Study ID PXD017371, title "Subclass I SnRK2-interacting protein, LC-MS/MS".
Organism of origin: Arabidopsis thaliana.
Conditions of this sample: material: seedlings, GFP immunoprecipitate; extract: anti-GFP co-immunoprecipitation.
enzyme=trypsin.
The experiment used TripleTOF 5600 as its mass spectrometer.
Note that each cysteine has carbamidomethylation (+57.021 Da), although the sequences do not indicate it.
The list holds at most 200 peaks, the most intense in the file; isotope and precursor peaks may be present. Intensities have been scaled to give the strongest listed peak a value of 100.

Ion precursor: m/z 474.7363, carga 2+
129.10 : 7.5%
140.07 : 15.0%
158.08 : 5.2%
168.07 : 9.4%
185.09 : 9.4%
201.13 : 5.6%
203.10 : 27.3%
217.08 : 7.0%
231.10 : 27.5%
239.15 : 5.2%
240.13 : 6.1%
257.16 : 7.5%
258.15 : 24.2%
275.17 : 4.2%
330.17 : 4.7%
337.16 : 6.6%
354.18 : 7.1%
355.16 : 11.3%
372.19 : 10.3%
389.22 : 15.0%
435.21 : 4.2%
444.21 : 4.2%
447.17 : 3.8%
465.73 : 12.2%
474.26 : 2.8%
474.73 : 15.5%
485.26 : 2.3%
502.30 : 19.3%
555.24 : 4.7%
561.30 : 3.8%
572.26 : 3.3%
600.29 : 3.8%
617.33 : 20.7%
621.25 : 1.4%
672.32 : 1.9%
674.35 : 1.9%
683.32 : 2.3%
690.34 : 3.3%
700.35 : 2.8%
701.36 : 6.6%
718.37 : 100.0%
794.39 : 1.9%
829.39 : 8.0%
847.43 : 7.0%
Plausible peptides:
#1 TETDLNQK: confident, 99%
Modified residues: none | Molecular formula: C38H65N11O17 | Theoretical neutral mass: 947.4560 Da | Share of listed intensity explained: 75% | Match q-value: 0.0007 | Precursor neutral mass: 947.458 Da
Labelled peaks: 275.17 y2+, 389.22 y3+, 502.30 y4+, 617.33 y5+, 718.37 y6+, 847.43 y7+, 231.10 b2+, 447.17 b4+, 129.10 y1-H2O+, 257.16 y2-H2O+, 258.15 y2-NH3+, 372.19 y3-NH3+, 485.26 y4-NH3+, 600.29 y5-NH3+, 700.35 y6-H2O+, 701.36 y6-NH3+, 829.39 y7-H2O+, 203.10 a2+, 465.73 prec-H2O++, 474.73 prec++, 217.08 internal TD, 330.17 internal TDL, 444.21 internal TDLN